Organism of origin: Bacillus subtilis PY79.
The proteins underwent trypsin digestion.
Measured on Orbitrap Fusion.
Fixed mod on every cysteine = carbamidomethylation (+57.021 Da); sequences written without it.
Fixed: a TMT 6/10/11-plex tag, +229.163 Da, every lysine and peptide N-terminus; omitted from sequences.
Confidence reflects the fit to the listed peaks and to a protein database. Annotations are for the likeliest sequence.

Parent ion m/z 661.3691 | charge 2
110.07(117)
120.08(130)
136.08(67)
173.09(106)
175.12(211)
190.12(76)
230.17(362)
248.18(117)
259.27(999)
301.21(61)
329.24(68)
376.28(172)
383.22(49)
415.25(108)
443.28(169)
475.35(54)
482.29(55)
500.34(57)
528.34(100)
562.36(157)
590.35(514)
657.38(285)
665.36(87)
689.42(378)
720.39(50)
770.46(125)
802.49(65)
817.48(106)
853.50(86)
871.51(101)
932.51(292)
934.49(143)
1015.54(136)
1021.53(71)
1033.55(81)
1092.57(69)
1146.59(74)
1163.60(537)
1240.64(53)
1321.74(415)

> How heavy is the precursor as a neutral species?
1320.724 Da, from (m/z − 1.00728) × 2.

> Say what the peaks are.
y1 +R (175.12); y5 (665.36); y8 +NIE (1021.53); b1 +A (301.21); b2 +N (415.25); b3 +I (528.34); b4 +E (657.38); b5 +L (770.46); b6 +T (871.51); b6-H2O (853.50); a3 (500.34); precursor (1321.74); immonium F (120.08); tag ion (230.17)

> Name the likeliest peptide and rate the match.
ANIELTFER
P(correct): 0.99

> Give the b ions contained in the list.
b1, b2, b3, b4, b5 and b6.

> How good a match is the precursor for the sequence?
A theoretical m/z of 661.3693 puts the error at -0.3 ppm.

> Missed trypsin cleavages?
Zero.

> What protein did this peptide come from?
Flotillin-like protein FloA (floA, P54466), residues 101 to 109.